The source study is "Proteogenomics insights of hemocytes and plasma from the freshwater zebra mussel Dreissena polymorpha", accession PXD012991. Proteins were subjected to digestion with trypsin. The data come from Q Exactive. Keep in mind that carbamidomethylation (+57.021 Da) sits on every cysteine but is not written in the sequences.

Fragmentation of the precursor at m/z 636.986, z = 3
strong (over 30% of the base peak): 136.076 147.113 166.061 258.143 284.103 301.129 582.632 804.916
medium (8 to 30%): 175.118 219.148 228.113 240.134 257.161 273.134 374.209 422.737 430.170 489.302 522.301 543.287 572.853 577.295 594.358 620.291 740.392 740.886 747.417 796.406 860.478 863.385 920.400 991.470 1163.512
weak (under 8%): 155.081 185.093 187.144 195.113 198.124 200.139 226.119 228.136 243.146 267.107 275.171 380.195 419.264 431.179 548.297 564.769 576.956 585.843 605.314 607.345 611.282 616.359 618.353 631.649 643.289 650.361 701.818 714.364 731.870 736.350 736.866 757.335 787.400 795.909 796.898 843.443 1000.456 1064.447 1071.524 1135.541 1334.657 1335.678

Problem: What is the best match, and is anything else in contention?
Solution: YHEADREYVKETLQK
How sure: 99%

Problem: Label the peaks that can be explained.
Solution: {"136.076": "imm Y", "147.113": "y1", "257.161": "y2-H2O", "258.143": "y2-NH3", "267.107": "internal HE", "273.134": "a2", "275.171": "y2", "301.129": "b2", "430.170": "b3", "489.302": "y4", "582.632": "y14^3", "701.818": "b11-H2O^2", "740.392": "y12^2", "795.909": "y13-H2O^2", "796.406": "y13-NH3^2", "804.916": "y13^2", "1064.447": "b8", "1163.512": "b9"}